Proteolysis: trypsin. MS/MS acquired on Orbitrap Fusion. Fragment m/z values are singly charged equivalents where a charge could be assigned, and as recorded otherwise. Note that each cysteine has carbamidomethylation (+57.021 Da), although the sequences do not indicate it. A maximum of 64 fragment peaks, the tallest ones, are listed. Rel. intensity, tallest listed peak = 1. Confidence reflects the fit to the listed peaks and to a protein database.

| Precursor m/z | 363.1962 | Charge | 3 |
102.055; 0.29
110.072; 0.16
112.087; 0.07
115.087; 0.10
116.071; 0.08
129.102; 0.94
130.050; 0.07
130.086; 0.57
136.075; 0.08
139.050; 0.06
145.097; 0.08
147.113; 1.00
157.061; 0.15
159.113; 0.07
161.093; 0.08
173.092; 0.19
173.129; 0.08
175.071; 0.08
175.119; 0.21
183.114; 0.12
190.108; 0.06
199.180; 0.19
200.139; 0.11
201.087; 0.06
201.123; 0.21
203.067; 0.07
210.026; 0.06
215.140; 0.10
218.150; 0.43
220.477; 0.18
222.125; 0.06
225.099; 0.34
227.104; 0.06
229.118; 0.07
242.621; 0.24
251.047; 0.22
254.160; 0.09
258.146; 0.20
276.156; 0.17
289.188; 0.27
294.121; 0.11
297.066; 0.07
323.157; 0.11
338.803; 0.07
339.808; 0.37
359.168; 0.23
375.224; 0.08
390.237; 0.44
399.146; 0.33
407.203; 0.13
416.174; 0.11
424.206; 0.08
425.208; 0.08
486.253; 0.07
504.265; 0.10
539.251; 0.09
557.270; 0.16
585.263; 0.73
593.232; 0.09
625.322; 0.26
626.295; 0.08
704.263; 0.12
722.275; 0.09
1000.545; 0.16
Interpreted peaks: 147.113 (y1), 218.150 (y2), 289.188 (y3), 145.097 (y3 2+), 390.237 (y4), 1000.545 (y9), 203.067 (b2), 359.168 (b3), 585.263 (b5), 129.102 (y1-H2O), 130.086 (y1-NH3), 200.139 (y2-H2O), 201.123 (y2-NH3), 175.071 (a2), 557.270 (a5), 102.055 (E immonium), 112.087 (R-NH3 immonium)
Leading candidate: SDRPELTAAK
Confidence: very high
Modifications: none
Theoretical neutral mass: 1086.5669 Da
Mass error: -0.2 ppm
Bond coverage: 8 of 9
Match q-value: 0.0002
Residues the ladder does not order: P4-E5